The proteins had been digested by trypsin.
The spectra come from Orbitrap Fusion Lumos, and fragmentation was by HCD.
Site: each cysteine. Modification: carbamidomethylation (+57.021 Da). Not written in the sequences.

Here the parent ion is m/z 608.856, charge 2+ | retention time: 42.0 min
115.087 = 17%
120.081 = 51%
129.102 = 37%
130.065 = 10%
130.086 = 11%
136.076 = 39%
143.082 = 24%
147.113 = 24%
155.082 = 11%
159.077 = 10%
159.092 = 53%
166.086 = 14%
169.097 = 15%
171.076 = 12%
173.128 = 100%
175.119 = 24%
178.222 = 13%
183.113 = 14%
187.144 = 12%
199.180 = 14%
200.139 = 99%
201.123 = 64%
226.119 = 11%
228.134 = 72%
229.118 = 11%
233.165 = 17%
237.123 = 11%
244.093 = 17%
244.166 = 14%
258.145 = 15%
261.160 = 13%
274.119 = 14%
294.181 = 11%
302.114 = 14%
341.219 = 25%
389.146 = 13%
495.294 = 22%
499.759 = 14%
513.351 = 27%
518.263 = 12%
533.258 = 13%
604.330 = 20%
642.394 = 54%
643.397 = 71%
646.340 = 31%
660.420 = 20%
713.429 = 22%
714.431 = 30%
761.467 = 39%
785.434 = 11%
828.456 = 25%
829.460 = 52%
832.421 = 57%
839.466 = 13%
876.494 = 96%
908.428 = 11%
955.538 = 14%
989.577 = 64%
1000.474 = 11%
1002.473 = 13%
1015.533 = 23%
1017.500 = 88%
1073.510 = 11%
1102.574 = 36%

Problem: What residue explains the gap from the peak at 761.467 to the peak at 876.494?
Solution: A difference of 115.027 is observed; it matches aspartate (D), residue mass 115.027.

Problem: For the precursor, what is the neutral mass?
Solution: The expression (m/z − 1.00728) × 2 evaluates to 1215.697 Da.

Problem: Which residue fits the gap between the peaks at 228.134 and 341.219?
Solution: The observed gap, 113.085, agrees with the residue mass of leucine or isoleucine (L/I), 113.084.

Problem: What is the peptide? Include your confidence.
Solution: NLIDTFPLRK, very strong, 99%

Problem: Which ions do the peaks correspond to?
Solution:
imm(F) 120.081
y1-H2O+ 129.102
y1-NH3+ 130.086
y1+ 147.113
a2+ 200.139
b2+ 228.134
b3+ 341.219
y8++ 495.294
y4+ 513.351
y5-NH3+ 643.397
y5+ 660.420
y6+ 761.467
y7+ 876.494
y8+ 989.577

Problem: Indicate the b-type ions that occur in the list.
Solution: b2 and b3.

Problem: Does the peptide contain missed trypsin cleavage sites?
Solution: Cleavage did not occur after R9; the total is 1.